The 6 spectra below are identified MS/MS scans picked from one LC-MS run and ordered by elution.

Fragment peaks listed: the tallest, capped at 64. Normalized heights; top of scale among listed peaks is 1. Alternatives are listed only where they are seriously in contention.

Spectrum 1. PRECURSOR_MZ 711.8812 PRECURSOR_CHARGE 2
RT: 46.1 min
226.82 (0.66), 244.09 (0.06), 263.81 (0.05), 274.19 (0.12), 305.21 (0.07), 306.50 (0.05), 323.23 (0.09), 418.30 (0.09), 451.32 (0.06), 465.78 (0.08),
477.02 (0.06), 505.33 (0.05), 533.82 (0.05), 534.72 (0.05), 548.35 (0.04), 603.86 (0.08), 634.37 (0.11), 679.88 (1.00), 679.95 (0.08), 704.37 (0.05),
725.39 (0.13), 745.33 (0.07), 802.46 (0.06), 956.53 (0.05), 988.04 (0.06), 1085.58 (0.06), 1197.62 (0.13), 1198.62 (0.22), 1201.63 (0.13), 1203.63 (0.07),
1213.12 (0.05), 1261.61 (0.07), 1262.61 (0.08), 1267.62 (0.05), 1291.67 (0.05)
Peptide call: [+304.2071]-LSEPAM[+15.9949]AEVR
Probability: 0.90
Next best: -
Formula: C54[13C]7H104N14[15N]2O20S
Assigned peaks: y2+ (274.19); cleaved tag (305.21); b1+ (418.30); b2+ (505.33); b3+ (634.37); prec-CH4SO++ (679.88); y7-CH4SO+ (725.39); b5+ (802.46); b7-CH4SO+ (956.53); b8-CH4SO+ (1085.58)

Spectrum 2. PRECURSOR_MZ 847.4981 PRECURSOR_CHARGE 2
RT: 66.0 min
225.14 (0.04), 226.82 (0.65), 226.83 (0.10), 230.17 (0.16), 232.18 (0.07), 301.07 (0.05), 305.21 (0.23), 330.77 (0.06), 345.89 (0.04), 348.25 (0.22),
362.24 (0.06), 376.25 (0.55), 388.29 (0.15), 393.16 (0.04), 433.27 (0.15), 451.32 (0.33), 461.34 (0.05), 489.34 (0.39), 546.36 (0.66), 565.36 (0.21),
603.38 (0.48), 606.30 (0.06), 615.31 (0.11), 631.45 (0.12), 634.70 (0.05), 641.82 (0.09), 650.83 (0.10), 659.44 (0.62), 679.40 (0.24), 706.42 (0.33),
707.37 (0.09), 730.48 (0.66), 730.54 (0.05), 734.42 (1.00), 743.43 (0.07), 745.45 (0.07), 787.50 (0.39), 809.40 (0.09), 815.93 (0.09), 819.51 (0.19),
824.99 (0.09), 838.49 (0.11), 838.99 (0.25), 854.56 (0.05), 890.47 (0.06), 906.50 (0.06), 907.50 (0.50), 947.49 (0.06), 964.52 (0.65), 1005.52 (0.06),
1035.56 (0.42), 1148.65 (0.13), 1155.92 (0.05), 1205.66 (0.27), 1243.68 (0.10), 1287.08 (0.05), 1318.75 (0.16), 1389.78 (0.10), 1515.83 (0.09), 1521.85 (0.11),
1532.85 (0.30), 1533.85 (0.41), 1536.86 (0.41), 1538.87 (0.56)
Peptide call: [+304.2071]-ALGLAGPMNNK[+304.2071]
Probability: 0.99
Next best: -
Formula: C62[13C]14H130N16[15N]4O20S
Assigned peaks: cleaved tag (305.21); a1+ (348.25); b1+ (376.25); y1+ (451.32); a2+ (461.34); b2+ (489.34); b3+ (546.36); y2+ (565.36); a4+ (631.45); b4+ (659.44); y3+ (679.40); b5+ (730.48); b6+ (787.50); prec-H2O++ (838.49); prec-NH3++ (838.99); y5-NH3+ (890.47); y5+ (907.50); y6-NH3+ (947.49); y6+ (964.52); y7+ (1035.56); y8+ (1148.65); y9+ (1205.66); b10+ (1243.68); y10+ (1318.75)

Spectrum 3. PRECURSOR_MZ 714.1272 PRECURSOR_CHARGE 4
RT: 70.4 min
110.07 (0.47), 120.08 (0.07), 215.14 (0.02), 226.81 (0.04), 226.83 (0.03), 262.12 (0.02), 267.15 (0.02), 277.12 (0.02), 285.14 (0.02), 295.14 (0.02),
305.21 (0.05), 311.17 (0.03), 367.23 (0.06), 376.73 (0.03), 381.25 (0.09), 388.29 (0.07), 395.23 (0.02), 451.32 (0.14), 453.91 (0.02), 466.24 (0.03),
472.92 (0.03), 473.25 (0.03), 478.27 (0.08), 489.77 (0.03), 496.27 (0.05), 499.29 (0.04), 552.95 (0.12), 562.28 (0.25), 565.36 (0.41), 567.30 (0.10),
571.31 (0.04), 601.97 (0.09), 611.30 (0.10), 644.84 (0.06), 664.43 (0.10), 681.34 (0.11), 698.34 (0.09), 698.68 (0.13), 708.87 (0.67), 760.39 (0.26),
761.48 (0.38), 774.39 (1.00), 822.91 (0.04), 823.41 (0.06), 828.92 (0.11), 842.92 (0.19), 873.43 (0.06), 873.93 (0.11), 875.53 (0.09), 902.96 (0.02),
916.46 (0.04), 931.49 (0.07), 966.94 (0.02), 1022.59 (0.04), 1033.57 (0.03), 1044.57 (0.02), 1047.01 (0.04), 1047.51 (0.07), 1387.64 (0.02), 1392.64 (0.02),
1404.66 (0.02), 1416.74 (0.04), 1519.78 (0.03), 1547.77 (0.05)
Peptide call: [+304.2071]-GHPRPEYFAGMHFFNPVNK[+304.2071]
Probability: 0.99
Next best: -
Formula: C121[13C]14H195N31[15N]4O31S
Assigned peaks: immonium H (110.07); immonium F (120.08); int FN (262.12); int FF-CO (267.15); int HF (285.14); int FF (295.14); cleaved tag (305.21); int NPV (311.17); b4++ (376.73); y4++ (381.25); y1+ (451.32); b9+++ (453.91); b10+++ (472.92); b10+++ isotope (473.25); b6++ (489.77); b2+ (499.29); b12+++ (562.28); y2+ (565.36); b7++ (571.31); b13+++ (611.30); b8++ (644.84); y3+ (664.43); b15+++ (698.34); b15+++ isotope (698.68); b10++ (708.87); y4+ (761.48); b11++ (774.39); b12++ (842.92); y5+ (875.53); b13++ (916.46); y6+ (1022.59); b15++ (1047.01); b15++ isotope (1047.51); b10+ (1416.74); a11+ (1519.78); b11+ (1547.77)

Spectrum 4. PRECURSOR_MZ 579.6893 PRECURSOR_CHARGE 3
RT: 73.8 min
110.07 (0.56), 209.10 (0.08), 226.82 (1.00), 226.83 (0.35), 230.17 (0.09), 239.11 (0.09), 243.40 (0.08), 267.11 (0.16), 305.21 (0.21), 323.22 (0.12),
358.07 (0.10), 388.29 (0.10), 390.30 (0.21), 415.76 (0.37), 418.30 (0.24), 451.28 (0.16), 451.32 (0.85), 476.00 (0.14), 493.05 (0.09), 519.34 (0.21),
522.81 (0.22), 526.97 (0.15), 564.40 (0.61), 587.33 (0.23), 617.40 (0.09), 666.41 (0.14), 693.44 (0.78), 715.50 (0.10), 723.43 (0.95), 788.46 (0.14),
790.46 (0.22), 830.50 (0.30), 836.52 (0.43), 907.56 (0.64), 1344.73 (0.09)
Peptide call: [+304.2071]-ITFGIAHELK[+304.2071]
Probability: 0.99
Next best: -
Formula: C69[13C]14H135N15[15N]4O20
Assigned peaks: immonium H (110.07); int AH (209.10); int HE-CO (239.11); int HE (267.11); cleaved tag (305.21); a1+ (390.30); y4++ (415.76); b1+ (418.30); y5++ (451.28); y1+ (451.32); b2+ (519.34); b7++ (522.81); y2+ (564.40); b8++ (587.33); b3+ (666.41); y3+ (693.44); b4+ (723.43); y4+ (830.50); b5+ (836.52); b6+ (907.56)

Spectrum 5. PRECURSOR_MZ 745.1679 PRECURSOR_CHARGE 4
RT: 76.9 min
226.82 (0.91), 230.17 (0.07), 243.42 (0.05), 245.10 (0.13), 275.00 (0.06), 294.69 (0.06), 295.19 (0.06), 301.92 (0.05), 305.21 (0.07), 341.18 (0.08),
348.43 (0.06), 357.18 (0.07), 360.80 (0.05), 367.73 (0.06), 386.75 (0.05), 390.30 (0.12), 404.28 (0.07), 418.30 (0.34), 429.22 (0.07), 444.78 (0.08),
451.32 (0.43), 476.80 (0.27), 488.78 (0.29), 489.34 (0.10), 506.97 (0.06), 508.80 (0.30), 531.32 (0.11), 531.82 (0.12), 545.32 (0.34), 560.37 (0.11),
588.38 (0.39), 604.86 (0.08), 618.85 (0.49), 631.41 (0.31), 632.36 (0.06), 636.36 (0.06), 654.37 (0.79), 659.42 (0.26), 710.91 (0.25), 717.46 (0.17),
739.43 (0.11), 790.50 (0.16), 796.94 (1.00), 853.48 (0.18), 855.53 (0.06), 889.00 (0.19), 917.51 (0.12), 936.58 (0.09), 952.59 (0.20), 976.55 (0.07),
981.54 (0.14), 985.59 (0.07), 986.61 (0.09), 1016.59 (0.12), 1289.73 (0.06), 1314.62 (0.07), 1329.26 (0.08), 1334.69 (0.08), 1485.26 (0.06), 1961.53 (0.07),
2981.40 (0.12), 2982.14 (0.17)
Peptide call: [+304.2071]-RTNVSNIFAIGDIAGQPM[+15.9949]LAHK[+304.2071]
Probability: 0.99
Next best: -
Formula: C119[13C]14H219N33[15N]4O37S
Assigned peaks: int PM[+15.9949] (245.10); y2++ (294.69); cleaved tag (305.21); int AIGD (357.18); y4++ (386.75); int PM[+15.9949]LA (429.22); y1+ (451.32); y6-CH4SO++ (476.80); b6++ (488.78); y6++ (508.80); b7++ (545.32); y2+ (588.38); b8++ (618.85); b9++ (654.37); y3+ (659.42); b10++ (710.91); b11++ (739.43); b12++ (796.94); b13++ (853.48); y5-CH4SO+ (855.53); b14++ (889.00); b15++ (917.51); y6-CH4SO+ (952.59); b6+ (976.55); b16++ (981.54); y6+ (1016.59); b9-H2O+ (1289.73)

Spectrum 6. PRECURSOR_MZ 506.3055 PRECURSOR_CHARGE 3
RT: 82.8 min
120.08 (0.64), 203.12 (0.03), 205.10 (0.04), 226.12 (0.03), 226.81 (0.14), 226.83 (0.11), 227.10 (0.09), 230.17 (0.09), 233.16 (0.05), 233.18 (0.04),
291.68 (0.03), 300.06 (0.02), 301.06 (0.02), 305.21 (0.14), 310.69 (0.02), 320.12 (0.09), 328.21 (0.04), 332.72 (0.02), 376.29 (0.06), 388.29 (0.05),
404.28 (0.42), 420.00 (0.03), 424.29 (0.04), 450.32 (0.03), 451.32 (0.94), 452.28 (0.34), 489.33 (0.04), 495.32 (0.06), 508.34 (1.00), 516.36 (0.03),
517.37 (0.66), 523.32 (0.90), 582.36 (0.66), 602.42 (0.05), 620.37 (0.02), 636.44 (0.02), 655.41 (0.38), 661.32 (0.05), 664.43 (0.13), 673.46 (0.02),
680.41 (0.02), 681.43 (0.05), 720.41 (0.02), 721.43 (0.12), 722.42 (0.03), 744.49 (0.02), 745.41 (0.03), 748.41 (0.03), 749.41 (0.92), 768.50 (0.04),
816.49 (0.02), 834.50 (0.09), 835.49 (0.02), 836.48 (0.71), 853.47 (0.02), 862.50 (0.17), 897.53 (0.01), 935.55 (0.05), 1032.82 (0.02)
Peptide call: [+304.2071]-FAPELFGK[+304.2071]
Probability: 0.99
Next best: -
Formula: C61[13C]14H115N11[15N]4O17
Assigned peaks: immonium F (120.08); int FG (205.10); int PE (227.10); cleaved tag (305.21); y3++ (328.21); a1+ (424.29); y1+ (451.32); b1+ (452.28); a2+ (495.32); y2+ (508.34); b2+ (523.32); b3+ (620.37); y3+ (655.41); b4+ (749.41); y4+ (768.50); a5+ (834.50); b5+ (862.50); y5+ (897.53)
Likely also present: [+304.2071]-ALIAALSDVNAR [z=3] - b2+ (489.33); b3+ (602.42); y6+ (661.32); b4+ (673.46); b5+ (744.49)

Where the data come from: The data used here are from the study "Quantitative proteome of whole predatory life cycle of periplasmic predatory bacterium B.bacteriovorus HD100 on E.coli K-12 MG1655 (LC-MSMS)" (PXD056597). Sampled organism(s): Bdellovibrio bacteriovorus HD100. Sample details: strain: HD100 and K-12 MG1655; material: cell pellet; genotype: wild type; medium: Ca/HEPES buffer. The peptides result from digestion with trypsin. The mass spectrometer was Orbitrap Fusion Lumos.